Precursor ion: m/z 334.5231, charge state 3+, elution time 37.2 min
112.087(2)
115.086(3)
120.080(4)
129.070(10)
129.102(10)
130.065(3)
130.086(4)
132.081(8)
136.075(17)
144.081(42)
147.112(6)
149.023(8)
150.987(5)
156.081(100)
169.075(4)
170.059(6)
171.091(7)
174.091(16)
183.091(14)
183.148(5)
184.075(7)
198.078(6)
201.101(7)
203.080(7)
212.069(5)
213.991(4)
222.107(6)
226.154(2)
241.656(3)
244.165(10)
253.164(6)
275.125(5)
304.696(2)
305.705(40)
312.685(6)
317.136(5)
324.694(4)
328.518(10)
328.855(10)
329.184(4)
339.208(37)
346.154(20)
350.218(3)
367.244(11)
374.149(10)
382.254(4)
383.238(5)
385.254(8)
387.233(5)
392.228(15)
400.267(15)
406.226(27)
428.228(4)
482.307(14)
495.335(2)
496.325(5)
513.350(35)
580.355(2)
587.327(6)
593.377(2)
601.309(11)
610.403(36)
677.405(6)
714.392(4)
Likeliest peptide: [+42.0106]-WYPLRPK - 99%
Modifications: acetylation on the N-terminus; Formula: C50H72N12O10; Explained intensity: 36%; Order taken from the database: none
Matched peaks: y1 = 147.11, y2 = 244.17, y3 = 400.27, y4 = 513.35, y5 = 610.40, y5²⁺ = 305.71, y6²⁺ = 387.23, b6²⁺ = 428.23, y1-H2O = 129.10, y1-NH3 = 130.09, y2-H2O = 226.15, y3-H2O = 382.25, y3-NH3 = 383.24, y4-NH3 = 496.33, y5-NH3 = 593.38, b2-H2O = 374.15, a1 = 201.10, prec-H2O³⁺ = 328.52, internal-PLR = 367.24, immonium R-NH3 = 112.09, immonium Y = 136.08, prec-H2O³⁺ iso1 = 328.86

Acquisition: The material is from Homo sapiens. Protein digestion was performed with trypsin. Peptide fragmentation: HCD.